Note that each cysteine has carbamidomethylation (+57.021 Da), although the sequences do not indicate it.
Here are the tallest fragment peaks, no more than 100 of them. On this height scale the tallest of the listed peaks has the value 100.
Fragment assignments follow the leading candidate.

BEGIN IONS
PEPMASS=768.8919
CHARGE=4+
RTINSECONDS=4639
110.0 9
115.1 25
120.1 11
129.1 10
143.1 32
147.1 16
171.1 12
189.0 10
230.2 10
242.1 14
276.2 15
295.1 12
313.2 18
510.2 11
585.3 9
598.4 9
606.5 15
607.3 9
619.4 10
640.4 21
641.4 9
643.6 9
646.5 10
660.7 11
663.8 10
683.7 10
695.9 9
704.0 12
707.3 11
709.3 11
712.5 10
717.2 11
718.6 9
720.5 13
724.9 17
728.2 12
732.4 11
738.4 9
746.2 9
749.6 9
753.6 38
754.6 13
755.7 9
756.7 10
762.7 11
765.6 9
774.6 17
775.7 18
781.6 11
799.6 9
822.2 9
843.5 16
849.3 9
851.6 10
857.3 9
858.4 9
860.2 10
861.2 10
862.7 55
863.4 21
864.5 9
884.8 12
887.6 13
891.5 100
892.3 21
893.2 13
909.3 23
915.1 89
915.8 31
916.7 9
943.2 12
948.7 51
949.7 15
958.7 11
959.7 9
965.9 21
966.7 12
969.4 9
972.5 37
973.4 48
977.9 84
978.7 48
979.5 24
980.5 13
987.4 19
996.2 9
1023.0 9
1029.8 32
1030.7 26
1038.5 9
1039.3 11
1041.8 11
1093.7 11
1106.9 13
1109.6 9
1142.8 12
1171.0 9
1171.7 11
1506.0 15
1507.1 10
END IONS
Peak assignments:
147.1 → y1
276.2 → y2
774.6 → y7
887.6 → y8
958.7 → y9
1029.8 → y10
1142.8 → y11
1506.0 → y14
753.6 → y14++
860.2 → y16++
972.5 → y18++
1038.5 → y19++
1106.9 → y20++
738.4 → y20+++
891.5 → y25+++
915.1 → y26+++
948.7 → y27+++
977.9 → y28+++
143.1 → b2
230.2 → b3
732.4 → b9
1093.7 → b22++
598.4 → y5-H2O
313.2 → b4-H2O
843.5 → b10-H2O or y23+++
110.0 → immonium H
1030.7 → y10 isotope
1507.1 → y14 isotope
What it could be:
  AASTASGSVEHMPQNVPEHLAALGTNLLEK	99%
Elemental formula: C131H214N38O45S
Calculated monoisotopic mass: 3071.5346 Da
Mass error: +1.3 ppm
Intensity explained: 42%
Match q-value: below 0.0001

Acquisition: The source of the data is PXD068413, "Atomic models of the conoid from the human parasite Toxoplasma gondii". Biological source: Toxoplasma gondii. The enzyme used for digestion was trypsin. Instrument used: Orbitrap Eclipse. The fragment scans are low resolution (about ±0.5 m/z).